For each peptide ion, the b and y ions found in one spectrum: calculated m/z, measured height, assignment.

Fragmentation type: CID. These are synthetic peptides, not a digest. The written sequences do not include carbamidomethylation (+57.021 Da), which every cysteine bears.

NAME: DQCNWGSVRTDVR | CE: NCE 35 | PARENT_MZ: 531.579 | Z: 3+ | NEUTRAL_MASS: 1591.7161
mz           rel. int.    Annotation
--------------------------------------
175.119      10           y1
244.093      80           b2
274.187      260          y2
373.219      30           y6^2
404.123      30           b3
416.735      30           y7^2
445.246      130          y8^2
490.262      10           y4
518.166      20           b4
538.286      20           y9^2
552.238      10           b9^2
595.307      120          y10^2
660.275      120          b11^2
675.323      1000         y11^2
704.246      30           b5
745.432      30           y6
761.267      20           b6
//

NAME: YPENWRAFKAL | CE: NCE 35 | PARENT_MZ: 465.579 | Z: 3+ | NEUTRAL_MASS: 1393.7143
mz           rel. int.    Annotation
--------------------------------------
203.139      20           y2
261.123      50           b2
331.234      10           y3
353.224      20           y6^2
390.166      20           b3
446.264      50           y7^2
503.285      60           y8^2
504.209      40           b4
549.340      20           y5
567.806      360          y9^2
596.799      90           b9^2
616.333      1000         y10^2
632.317      80           b10^2
//

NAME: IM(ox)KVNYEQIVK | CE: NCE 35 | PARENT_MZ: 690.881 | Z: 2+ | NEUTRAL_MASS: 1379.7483
mz           rel. int.    Annotation
--------------------------------------
246.181      357          y2
261.127      71           b2
359.265      143          y3
389.222      143          b3
447.723      214          b7^2
487.324      428          y4
488.290      286          b4
511.752      214          b8^2
568.294      286          b9^2
602.333      214          b5
616.366      286          y5
617.829      143          b10^2
765.396      214          b6
779.430      428          y6
893.473      929          y7
894.439      857          b7
992.541      1000         y8
1022.498     857          b8
1135.582     857          b9
1234.650     643          b10
//